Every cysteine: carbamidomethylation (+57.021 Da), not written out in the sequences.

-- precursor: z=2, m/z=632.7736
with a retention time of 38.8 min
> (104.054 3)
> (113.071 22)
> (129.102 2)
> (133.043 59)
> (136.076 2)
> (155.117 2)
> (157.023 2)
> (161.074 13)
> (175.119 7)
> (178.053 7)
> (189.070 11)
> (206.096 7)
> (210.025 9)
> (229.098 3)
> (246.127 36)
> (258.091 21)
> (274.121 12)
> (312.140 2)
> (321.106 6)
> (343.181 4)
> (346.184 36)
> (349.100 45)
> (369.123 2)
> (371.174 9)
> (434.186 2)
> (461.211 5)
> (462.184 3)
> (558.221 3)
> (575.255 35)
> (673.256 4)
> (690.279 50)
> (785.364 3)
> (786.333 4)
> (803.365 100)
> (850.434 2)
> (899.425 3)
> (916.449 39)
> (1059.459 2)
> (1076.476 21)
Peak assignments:
104.05	imm(M)
133.04	imm(C(cam))
161.07	a2
175.12	y1
189.07	b2
246.13	int CI-CO
274.12	int CI
321.11	a3
346.18	y3
349.10	b3
434.19	a4
461.21	y4
462.18	b4
558.22	y5-NH3
575.26	y5
673.26	y6-NH3
690.28	y6
786.33	b7-H2O
803.37	y7
899.43	y8-NH3
916.45	y8
1059.46	y9-NH3
1076.48	y9
Matches: {"GMCILDNDGNR": "99%"}
PTMs: only the fixed ones
Precursor error: -0.8 ppm
Observed mass: 1263.533 Da

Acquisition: Digestion: trypsin. Precursors were fragmented using HCD; instrument: Q Exactive.